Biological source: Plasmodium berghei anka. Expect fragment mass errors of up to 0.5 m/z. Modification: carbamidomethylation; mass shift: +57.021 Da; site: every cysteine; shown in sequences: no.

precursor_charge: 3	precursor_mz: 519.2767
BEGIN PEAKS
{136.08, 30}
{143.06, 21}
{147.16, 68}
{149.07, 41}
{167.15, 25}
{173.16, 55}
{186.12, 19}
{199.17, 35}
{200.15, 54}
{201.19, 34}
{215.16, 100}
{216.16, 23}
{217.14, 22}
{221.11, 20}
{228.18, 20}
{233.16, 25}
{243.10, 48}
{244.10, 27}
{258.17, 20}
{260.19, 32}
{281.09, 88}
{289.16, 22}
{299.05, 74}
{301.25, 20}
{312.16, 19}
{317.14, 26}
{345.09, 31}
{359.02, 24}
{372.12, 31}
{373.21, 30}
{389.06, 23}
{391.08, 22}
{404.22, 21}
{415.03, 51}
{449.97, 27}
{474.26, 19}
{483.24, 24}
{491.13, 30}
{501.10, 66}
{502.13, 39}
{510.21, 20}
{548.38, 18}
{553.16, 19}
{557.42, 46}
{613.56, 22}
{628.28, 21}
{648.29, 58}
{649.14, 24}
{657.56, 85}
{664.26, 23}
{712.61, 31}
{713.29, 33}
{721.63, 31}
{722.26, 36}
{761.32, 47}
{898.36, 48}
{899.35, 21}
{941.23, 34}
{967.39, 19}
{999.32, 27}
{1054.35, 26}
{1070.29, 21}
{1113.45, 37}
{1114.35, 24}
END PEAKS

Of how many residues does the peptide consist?
Residues: 13.

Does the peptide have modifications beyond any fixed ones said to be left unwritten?
Modifications to report: none.

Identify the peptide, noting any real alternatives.
IESINTHICDLLK [very high, 99%]

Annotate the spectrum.
- y1, 147.16
- y2, 260.19
- y5, 648.29
- y6, 761.32
- y7, 898.36
- y7²⁺, 449.97
- y8, 999.32
- y9, 1113.45
- y9²⁺, 557.42
- y9³⁺, 372.12
- y11²⁺, 657.56
- y12²⁺, 722.26
- b2, 243.10
- y9-H2O²⁺, 548.38
- b3-H2O, 312.16
- a2, 215.16
- y5+i, 649.14
- y7+i, 899.35
- y9+i, 1114.35

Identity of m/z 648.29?
m/z 648.29 is identified as y5, representing the last 5 residues (CDLLK), charge 1+.

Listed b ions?
b2.

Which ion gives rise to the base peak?
m/z 215.16 is assigned as a2, that is, the first 2 residues (IE), charge 1+, minus CO.